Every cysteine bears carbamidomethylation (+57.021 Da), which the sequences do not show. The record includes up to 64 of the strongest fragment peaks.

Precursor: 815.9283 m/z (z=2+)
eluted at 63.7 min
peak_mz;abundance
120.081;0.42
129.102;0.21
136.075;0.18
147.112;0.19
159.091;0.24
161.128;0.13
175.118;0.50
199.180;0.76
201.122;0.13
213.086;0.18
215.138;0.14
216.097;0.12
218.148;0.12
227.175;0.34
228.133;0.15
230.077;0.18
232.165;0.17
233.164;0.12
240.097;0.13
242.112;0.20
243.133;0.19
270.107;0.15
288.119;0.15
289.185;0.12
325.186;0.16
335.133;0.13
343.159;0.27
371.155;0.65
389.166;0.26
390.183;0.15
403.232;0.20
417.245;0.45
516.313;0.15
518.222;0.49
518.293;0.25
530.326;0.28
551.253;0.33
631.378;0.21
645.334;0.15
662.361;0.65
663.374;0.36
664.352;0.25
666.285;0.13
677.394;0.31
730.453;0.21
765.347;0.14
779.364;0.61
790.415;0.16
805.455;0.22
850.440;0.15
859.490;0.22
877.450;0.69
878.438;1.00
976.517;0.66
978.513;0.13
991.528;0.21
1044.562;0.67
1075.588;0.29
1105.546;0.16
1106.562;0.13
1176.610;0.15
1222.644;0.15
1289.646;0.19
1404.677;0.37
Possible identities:
#1 IIDNMGQEVITLER | confident, 99%
Modifications: none
Formula: C69H119N19O24S
Error: +1.5 ppm
Intensity explained: 26%
Bond coverage: 9 of 13
From protein: Phospholipid scramblase 1 (PLSCR1, O15162)
Ions assigned: 175.118 = y1, 199.180 = a2, 227.175 = b2, 343.159 = IDN internal, 417.245 = y3, 518.293 = y4, 631.378 = y5, 645.334 = y11++, 730.453 = y6, 859.490 = y7, 1044.562 = y9, 1289.646 = y11, 1404.677 = y12

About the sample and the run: Organism: Homo sapiens. The sample: material: brain-derived extracellular vesicles (prefrontal cortex, post-mortem); clinical group: Alzheimer's disease; extract: enriched-large extracellular vesicles; brain dissociation enzyme: collagenase. Peptides were produced with trypsin as the protease. These are HCD spectra acquired on Q Exactive.